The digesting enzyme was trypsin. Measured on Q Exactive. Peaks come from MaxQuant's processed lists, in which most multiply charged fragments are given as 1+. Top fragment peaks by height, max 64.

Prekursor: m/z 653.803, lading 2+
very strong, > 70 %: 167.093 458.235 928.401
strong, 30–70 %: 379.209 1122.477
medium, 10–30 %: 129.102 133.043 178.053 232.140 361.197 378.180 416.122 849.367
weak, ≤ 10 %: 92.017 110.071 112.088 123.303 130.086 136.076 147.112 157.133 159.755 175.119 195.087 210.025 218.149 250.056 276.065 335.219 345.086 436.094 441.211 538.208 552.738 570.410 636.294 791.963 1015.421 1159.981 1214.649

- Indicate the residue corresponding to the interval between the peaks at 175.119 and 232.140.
  The residue mass of glycine (G) is 57.021, which matches the gap of 57.021.

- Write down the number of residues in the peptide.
  11 residues.

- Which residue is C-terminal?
  It is arginine (R).

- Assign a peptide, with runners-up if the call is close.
  ALH(cam)PEEDPEGR
Probability: 90%
Next best: none

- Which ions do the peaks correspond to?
    110.07 immonium H
  112.09 immonium R-NH3
  157.13 a2
  175.12 y1
  232.14 y2
  361.20 b3-H2O
  379.21 b3
  441.21 y4-NH3
  458.24 y4
  552.74 y9-H2O^2+
  849.37 b7
  928.40 y8
  1122.48 y9

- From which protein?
  Brevican core protein (BCAN, Q96GW7), residues 879 to 889.

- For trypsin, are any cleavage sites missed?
  Missed sites: 0.

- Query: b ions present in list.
  b3 and b7.